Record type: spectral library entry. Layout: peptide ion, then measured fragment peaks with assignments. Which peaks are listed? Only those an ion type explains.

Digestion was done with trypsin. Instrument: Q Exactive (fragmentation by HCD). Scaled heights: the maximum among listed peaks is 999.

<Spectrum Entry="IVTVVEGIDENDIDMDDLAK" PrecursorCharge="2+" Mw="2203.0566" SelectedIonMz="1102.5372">
<msms>
  <pt mz="185.165" intensity="456" annotation="a(2)"/>
  <pt mz="199.144" intensity="154" annotation="int. VV"/>
  <pt mz="201.123" intensity="557" annotation="y(2)-NH3"/>
  <pt mz="213.160" intensity="683" annotation="b(2)"/>
  <pt mz="218.150" intensity="185" annotation="y(2)"/>
  <pt mz="229.118" intensity="228" annotation="int. VE"/>
  <pt mz="282.180" intensity="273" annotation="int. VTV-H2O"/>
  <pt mz="286.140" intensity="140" annotation="int. VEG"/>
  <pt mz="296.197" intensity="999" annotation="b(3)-H2O"/>
  <pt mz="300.190" intensity="415" annotation="int. VTV"/>
  <pt mz="314.207" intensity="836" annotation="b(3)"/>
  <pt mz="331.232" intensity="183" annotation="y(3)"/>
  <pt mz="385.279" intensity="230" annotation="a(4)"/>
  <pt mz="395.265" intensity="967" annotation="b(4)-H2O"/>
  <pt mz="413.277" intensity="487" annotation="b(4)"/>
  <pt mz="429.237" intensity="142" annotation="y(4)-NH3"/>
  <pt mz="446.261" intensity="364" annotation="y(4)"/>
  <pt mz="474.145" intensity="179" annotation="int. DEND"/>
  <pt mz="512.349" intensity="139" annotation="b(5)"/>
  <pt mz="561.289" intensity="237" annotation="y(5)"/>
  <pt mz="680.393" intensity="138" annotation="b(7)-H2O"/>
  <pt mz="692.328" intensity="620" annotation="y(6)"/>
  <pt mz="807.354" intensity="625" annotation="y(7)"/>
  <pt mz="920.438" intensity="344" annotation="y(8)"/>
  <pt mz="1149.511" intensity="293" annotation="y(10)"/>
  <pt mz="1278.549" intensity="313" annotation="y(11)"/>
  <pt mz="1393.579" intensity="843" annotation="y(12)"/>
  <pt mz="1506.665" intensity="231" annotation="y(13)"/>
  <pt mz="1563.682" intensity="894" annotation="y(14)"/>
  <pt mz="1674.715" intensity="250" annotation="y(15)-H2O"/>
  <pt mz="1692.728" intensity="466" annotation="y(15)"/>
  <pt mz="1693.729" intensity="571" annotation="y(15) M+1"/>
  <pt mz="1791.802" intensity="428" annotation="y(16)"/>
</msms>
</Spectrum>
Est. probability: 99%